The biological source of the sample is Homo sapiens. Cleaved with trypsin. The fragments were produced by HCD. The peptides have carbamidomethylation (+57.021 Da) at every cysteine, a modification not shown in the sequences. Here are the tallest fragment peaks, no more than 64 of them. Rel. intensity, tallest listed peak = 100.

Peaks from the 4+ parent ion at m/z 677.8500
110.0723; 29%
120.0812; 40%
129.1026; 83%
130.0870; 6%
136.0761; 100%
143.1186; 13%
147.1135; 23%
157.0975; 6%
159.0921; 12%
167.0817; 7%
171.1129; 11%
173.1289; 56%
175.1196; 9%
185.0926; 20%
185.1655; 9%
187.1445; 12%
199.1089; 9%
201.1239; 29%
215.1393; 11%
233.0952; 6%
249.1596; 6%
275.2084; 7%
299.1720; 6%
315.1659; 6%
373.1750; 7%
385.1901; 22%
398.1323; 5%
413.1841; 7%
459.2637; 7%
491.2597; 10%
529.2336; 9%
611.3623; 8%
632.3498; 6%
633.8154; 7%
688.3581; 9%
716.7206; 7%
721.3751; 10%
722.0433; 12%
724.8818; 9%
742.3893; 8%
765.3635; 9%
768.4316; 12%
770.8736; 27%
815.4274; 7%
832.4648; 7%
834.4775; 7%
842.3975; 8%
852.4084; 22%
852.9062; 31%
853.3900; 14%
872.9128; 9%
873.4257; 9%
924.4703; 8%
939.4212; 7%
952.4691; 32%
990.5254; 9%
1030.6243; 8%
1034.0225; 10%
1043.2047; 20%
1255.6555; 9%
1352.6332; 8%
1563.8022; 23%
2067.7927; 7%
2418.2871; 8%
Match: [Acetyl]-LLHQTGLSLYSTSHGFYEEEVKK
ID confidence: 90%
Elemental formula: C123H186N30O39 | Precursor mass error: +7.9 ppm | Bond coverage: 9 of 22
Fragment assignments:
imm H	110.0723
imm F	120.0812
y1-H2O	129.1026
y1-NH3	130.0870
imm Y	136.0761
y1	147.1135
y2	275.2084
y5	632.3498
y13++	770.8736
y14++	852.4084
y14++ isotope	852.9062
y7	924.4703
y16++	952.4691
b11	1255.6555
y11	1352.6332
b14-NH3	1563.8022